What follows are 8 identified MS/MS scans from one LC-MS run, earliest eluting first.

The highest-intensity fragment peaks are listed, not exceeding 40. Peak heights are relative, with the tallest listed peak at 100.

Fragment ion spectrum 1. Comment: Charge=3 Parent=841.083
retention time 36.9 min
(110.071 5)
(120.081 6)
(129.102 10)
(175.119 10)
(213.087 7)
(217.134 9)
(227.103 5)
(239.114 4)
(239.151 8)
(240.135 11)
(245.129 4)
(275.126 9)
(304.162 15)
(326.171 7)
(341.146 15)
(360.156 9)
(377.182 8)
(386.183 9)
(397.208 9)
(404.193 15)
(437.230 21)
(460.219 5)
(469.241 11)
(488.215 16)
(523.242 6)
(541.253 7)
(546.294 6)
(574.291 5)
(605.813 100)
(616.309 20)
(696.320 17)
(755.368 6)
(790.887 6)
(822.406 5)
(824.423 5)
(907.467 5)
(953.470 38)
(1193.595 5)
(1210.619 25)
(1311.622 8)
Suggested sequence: FPDQKPEVAPSDPGTTAPPREER
ID confidence: 90%
Organism: Homo sapiens
Interpreted peaks: y1 +R at 175.119 | y2 +E at 304.162 | y11 at 1210.619 | y11²⁺ at 605.813 | y14²⁺ +PSD at 755.368 | y15²⁺ +A at 790.887 | y18²⁺ +PEV at 953.470 | b2 +FP at 245.129 | b3 +D at 360.156 | b4 +Q at 488.215 | b5 +K at 616.309 | b12 at 1311.622 | y8-H2O²⁺ at 469.241 | y11-NH3 at 1193.595 | a2 at 217.134 | a4 at 460.219 | int. PD at 213.087 | int. PE at 227.103 | int. PEV at 326.171 | int. PDQ at 341.146 | int. PEVA at 397.208 | Imm-F at 120.081

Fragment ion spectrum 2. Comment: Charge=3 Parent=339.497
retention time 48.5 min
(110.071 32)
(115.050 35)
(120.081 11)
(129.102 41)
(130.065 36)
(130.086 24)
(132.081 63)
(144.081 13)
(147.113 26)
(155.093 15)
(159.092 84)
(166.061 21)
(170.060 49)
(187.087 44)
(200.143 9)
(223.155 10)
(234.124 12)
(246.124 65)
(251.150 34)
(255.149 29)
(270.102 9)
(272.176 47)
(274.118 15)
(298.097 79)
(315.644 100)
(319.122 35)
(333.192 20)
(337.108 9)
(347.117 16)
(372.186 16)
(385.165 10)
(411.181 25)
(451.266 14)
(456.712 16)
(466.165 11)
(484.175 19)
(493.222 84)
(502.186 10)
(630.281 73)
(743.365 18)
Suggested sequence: SWIHC[Carbamidomethyl]WK
ID confidence: 99%
Organism: Homo sapiens
Interpreted peaks: y1 +K at 147.113 | y2 +W at 333.192 | y3 +C[Carbamidomethyl] at 493.222 | y4 +H at 630.281 | y4²⁺ at 315.644 | y5 +I at 743.365 | y5²⁺ at 372.186 | b2 +SW at 274.118 | y1-H2O at 129.102 | y1-NH3 at 130.086 | y6-NH3²⁺ at 456.712 | a2 at 246.124 | int. IH-CO at 223.155 | int. IH at 251.150 | int. HC[Carbamidomethyl]-CO at 270.102 | int. HC[Carbamidomethyl] at 298.097 | int. C[Carbamidomethyl]W-CO at 319.122 | int. C[Carbamidomethyl]W at 347.117 | int. IHC[Carbamidomethyl] at 411.181 | int. HC[Carbamidomethyl]W at 484.175 | Imm-H at 110.071 | Imm-W at 159.092

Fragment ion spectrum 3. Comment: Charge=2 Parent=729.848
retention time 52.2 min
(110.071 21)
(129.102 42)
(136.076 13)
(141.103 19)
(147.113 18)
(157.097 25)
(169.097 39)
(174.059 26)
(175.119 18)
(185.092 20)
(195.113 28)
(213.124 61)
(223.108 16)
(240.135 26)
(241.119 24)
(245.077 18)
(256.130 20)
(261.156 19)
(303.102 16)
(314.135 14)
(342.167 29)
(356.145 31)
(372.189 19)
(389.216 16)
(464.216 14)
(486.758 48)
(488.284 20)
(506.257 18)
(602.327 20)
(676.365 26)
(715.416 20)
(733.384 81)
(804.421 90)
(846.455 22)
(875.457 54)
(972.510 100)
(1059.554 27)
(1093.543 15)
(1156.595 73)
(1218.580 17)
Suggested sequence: [Acetyl]-MEPSPAAGGLETTR
ID confidence: 99%
Organism: Homo sapiens
Interpreted peaks: y1 +R at 175.119 | y4 +ETT at 506.257 | y6 +GL at 676.365 | y7 +G at 733.384 | y8 +A at 804.421 | y9 +A at 875.457 | y10 +P at 972.510 | y10²⁺ at 486.758 | y11 +S at 1059.554 | y12 +P at 1156.595 | b1 +[Acetyl]-M at 174.059 | b2 +E at 303.102 | int. PA-CO at 141.103 | int. PS-CO at 157.097 | int. PA at 169.097 | int. PS at 185.092 | int. PAA at 240.135 | int. SPA at 256.130 | int. EPS at 314.135

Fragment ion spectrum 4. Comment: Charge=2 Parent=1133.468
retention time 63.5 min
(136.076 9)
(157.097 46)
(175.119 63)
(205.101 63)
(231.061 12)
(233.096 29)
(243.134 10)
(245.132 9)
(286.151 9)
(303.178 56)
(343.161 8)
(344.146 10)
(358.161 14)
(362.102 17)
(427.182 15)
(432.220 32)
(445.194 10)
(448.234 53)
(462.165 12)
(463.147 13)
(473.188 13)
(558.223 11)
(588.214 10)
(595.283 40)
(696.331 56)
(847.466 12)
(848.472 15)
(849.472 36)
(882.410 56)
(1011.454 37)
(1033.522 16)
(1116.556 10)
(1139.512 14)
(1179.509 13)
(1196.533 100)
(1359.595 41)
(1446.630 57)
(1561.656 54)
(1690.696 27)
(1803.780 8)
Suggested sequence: TMN[Deamidated]DLEDSYGQEWTYEQR
ID confidence: 99%
Organism: Homo sapiens
Interpreted peaks: y1 +R at 175.119 | y2 +Q at 303.178 | y3 +E at 432.220 | y4 +Y at 595.283 | y5 +T at 696.331 | y6 +W at 882.410 | y7 +E at 1011.454 | y8 +Q at 1139.512 | y9 +G at 1196.533 | y10 +Y at 1359.595 | y11 +S at 1446.630 | y12 +D at 1561.656 | y13 +E at 1690.696 | y14 +L at 1803.780 | b2 +TM at 233.096 | b4 +N[Deamidated]D at 463.147 | y2-NH3 at 286.151 | y9-NH3 at 1179.509 | b5-H2O at 558.223 | a2 at 205.101 | int. N[Deamidated]D at 231.061 | int. LE at 243.134 | int. N[Deamidated]DL at 344.146 | int. DLE at 358.161 | int. MN[Deamidated]D at 362.102 | int. LEDS at 445.194 | int. N[Deamidated]DLE at 473.188 | Imm-Y at 136.076

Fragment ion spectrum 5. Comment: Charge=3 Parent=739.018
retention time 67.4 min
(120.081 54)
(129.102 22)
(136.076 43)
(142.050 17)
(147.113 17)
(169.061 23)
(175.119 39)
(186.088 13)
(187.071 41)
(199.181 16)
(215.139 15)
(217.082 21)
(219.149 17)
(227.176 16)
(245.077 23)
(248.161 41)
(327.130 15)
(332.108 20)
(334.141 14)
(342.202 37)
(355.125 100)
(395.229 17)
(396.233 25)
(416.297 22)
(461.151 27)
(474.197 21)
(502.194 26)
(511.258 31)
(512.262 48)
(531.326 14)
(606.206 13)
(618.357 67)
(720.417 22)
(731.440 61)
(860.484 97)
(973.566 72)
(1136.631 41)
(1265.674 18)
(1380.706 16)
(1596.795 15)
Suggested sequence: EGQ[Deamidated]GFVSEDEYLEISDIKR
ID confidence: 99%
Organism: Homo sapiens
Interpreted peaks: y1 +R at 175.119 | y3 +IK at 416.297 | y4 +D at 531.326 | y5 +S at 618.357 | y6 +I at 731.440 | y7 +E at 860.484 | y8 +L at 973.566 | y9 +Y at 1136.631 | y10 +E at 1265.674 | y11 +D at 1380.706 | b2 +EG at 187.071 | b2-H2O at 169.061 | b4-H2O at 355.125 | b5-H2O at 502.194 | int. SE at 217.082 | int. ED at 245.077 | int. SED at 332.108 | int. Q[Deamidated]GF at 334.141 | int. SEDE at 461.151 | Imm-F at 120.081 | Imm-Y at 136.076

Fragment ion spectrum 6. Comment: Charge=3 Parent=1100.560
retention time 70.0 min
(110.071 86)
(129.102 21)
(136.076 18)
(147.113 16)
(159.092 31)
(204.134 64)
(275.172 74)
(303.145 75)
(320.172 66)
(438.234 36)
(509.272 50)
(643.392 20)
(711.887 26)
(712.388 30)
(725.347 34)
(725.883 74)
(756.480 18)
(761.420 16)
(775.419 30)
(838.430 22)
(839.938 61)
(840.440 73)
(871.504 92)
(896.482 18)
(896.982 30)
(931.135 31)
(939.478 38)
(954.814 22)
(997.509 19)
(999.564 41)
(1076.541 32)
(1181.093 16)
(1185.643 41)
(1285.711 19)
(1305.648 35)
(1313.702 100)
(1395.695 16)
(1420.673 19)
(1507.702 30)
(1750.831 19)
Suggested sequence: YRPLILDQWQHVELSDGTAHTITDAYAGK with an M+1 precursor
ID confidence: 90%
Organism: Homo sapiens
Interpreted peaks: y1 +K at 147.113 | y2 +G at 204.134 | y3 +A at 275.172 | y4 +Y at 438.234 | y5 +A at 509.272 | y7 +TD at 725.347 | y8 +I at 838.430 | y9 +T at 939.478 | y10 +H at 1076.541 | y13 +GTA at 1305.648 | y14 +D at 1420.673 | y15 +S at 1507.702 | b2 +YR at 320.172 | b5 +PLI at 643.392 | b6 +L at 756.480 | b7 +D at 871.504 | b8 +Q at 999.564 | b9 +W at 1185.643 | b10 +Q at 1313.702 | b11²⁺ +H at 725.883 | b12²⁺ +V at 775.419 | b13²⁺ +E at 839.938 | b14²⁺ +L at 896.482 | b16²⁺ +SD at 997.509 | b24²⁺ at 1395.695 | y1-H2O at 129.102 | b2-NH3 at 303.145 | a10 at 1285.711 | Imm-H at 110.071 | Imm-Y at 136.076 | Imm-W at 159.092 | b13²⁺+i at 840.440 | b14²⁺+i at 896.982

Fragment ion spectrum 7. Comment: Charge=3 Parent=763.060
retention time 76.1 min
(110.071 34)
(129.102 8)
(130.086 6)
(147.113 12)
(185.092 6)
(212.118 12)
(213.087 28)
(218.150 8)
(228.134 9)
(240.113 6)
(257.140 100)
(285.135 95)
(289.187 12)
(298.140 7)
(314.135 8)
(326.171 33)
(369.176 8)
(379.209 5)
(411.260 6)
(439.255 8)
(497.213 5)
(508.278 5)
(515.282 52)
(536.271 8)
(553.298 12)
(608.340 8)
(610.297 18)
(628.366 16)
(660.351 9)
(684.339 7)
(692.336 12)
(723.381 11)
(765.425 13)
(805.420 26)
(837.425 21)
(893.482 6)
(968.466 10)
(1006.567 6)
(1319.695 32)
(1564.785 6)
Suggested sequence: HFPDILNMPSELQHLPEAAK
ID confidence: 99%
Organism: Homo sapiens
Interpreted peaks: y1 +K at 147.113 | y2 +A at 218.150 | y3 +A at 289.187 | y5 +PE at 515.282 | y6 +L at 628.366 | y7 +H at 765.425 | y8 +Q at 893.482 | y9 +L at 1006.567 | y12 +PSE at 1319.695 | y12²⁺ at 660.351 | y14 +NM at 1564.785 | b2 +HF at 285.135 | b4 +PD at 497.213 | b5 +I at 610.297 | b6 +L at 723.381 | b7 +N at 837.425 | b8 +M at 968.466 | y1-H2O at 129.102 | y1-NH3 at 130.086 | a2 at 257.140 | int. PS at 185.092 | int. PD at 213.087 | int. LN at 228.134 | int. PEA at 298.140 | int. PSE at 314.135 | int. PDI at 326.171 | int. PEAA at 369.176 | int. LQH at 379.209 | int. PDIL at 439.255 | int. PDILN at 553.298 | int. PDILNM at 684.339 | int. PSELQH at 692.336 | Imm-H at 110.071

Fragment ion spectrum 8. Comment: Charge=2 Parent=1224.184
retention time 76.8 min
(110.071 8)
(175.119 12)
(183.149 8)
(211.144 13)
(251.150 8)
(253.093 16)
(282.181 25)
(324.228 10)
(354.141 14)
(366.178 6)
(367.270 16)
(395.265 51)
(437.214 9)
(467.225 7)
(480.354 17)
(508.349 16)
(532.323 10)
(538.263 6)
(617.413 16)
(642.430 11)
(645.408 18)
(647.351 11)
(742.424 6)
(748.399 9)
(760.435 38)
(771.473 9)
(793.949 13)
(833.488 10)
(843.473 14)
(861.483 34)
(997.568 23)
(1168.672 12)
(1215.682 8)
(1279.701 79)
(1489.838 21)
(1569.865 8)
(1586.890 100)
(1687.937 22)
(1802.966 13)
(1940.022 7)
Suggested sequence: LPLALHDTPPIPGQPEEIQLLR
ID confidence: 99%
Organism: Homo sapiens
Interpreted peaks: y1 +R at 175.119 | y5 at 642.430 | y6 +E at 771.473 | y8 +PE at 997.568 | y11 +PGQ at 1279.701 | y13 +PI at 1489.838 | y14 +P at 1586.890 | y14²⁺ at 793.949 | y15 +T at 1687.937 | y16 +D at 1802.966 | y17 +H at 1940.022 | b2 +LP at 211.144 | b3 +L at 324.228 | b4 +A at 395.265 | b5 +L at 508.349 | b6 +H at 645.408 | b7 +D at 760.435 | b8 +T at 861.483 | b11 +PPI at 1168.672 | y14-NH3 at 1569.865 | b7-H2O at 742.424 | b8-H2O at 843.473 | a2 at 183.149 | a4 at 367.270 | a5 at 480.354 | a6 at 617.413 | a8 at 833.488 | p-NH3²⁺ at 1215.682 | int. LH at 251.150 | int. HD at 253.093 | int. PLA at 282.181 | int. HDT at 354.141 | int. LHD at 366.178 | int. ALHD at 437.214 | int. LHDT at 467.225 | int. PLALH at 532.323 | int. PLALHD at 647.351 | Imm-H at 110.071

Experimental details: The specimen is from Homo sapiens. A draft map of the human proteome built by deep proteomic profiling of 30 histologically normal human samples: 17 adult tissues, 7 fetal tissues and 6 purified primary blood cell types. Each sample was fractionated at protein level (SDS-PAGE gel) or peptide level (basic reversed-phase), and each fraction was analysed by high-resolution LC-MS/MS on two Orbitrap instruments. Experimental condition: clinical group: histologically normal; time: adult; material: frontal cortex; extract: basic reversed-phase peptide fractionation; method: basic reversed-phase fractionation, LTQ Orbitrap Elite; fraction: 20. The enzyme used for digestion was trypsin. Peptides were fragmented with HCD.